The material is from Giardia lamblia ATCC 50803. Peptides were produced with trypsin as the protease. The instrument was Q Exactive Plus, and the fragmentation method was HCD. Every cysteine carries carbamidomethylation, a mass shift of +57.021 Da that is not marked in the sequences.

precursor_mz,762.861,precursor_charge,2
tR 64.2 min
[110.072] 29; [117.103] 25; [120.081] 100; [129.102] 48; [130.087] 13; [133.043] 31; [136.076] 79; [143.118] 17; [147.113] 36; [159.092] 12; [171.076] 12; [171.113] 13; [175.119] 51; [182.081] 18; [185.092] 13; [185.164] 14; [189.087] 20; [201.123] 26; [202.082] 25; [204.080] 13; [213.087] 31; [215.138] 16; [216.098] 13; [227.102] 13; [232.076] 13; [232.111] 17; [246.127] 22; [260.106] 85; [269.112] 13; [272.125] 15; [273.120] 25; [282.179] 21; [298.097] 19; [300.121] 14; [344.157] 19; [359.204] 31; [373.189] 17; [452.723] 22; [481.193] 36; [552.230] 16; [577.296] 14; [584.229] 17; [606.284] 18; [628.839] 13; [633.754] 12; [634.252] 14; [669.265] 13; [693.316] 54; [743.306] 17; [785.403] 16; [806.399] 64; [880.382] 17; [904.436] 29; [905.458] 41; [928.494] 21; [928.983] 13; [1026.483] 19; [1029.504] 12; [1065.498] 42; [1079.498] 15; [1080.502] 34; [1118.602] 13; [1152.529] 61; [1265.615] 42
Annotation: 175.119: y1; 606.284: y5; 693.316: y6; 806.399: y7; 1065.498: y9; 1152.529: y10; 1265.615: y11; 260.106: b2; 373.189: b3; 273.120: y2-NH3; 232.111: a2; 133.043: immonium C(cam)
Leading candidate: VCLSCVLSSTQDR
Estimated probability: 99%
Chemical formula: C60H105N19O23S2
Share of listed intensity explained: 31%
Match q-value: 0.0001